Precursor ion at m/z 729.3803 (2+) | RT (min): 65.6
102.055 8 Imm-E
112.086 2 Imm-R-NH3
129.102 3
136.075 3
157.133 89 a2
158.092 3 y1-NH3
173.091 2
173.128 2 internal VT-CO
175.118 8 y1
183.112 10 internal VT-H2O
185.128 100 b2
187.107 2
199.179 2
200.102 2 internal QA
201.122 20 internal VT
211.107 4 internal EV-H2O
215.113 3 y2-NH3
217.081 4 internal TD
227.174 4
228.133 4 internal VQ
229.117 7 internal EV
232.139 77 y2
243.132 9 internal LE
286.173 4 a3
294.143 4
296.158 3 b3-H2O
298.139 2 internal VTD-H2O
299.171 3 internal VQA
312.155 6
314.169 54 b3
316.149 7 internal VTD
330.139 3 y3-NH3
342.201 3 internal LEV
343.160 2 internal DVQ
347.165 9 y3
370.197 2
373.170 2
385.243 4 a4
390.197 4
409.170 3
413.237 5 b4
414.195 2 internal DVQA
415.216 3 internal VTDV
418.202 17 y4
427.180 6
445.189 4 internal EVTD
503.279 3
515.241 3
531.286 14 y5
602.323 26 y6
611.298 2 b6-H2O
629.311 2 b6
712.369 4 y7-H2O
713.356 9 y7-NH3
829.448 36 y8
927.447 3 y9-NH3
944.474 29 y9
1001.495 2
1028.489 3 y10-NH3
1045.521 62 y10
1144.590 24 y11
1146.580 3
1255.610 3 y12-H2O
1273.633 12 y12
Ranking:
  ALEVTDVQALADGR (near certain)
Elemental formula: C61H104N18O23 | Bond coverage: 11 of 13 | Source protein: Putative Peptidase S49, signal peptide peptidase SppA (NITMOv2_0360, A0A0K2G741) | Residues: 211-224 | Neutral mass: 1456.746 Da | Residues the ladder does not order: A1-L2, V7-Q8

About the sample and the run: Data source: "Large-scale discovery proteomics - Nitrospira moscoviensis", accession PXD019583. The biological source of the sample is Nitrospira moscoviensis. Sample conditions: run type: fraction series; strain: M-1; genome: NZ_CP011801.1; material: cells; medium: NOB mineral salts medium with nitrite; setting: membrane bioreactor, steady state; extract: soluble protein fraction, high pH reversed-phase fractionated; fraction: high pH fraction 3. The sample was digested using trypsin. The instrument in this experiment was Q Exactive.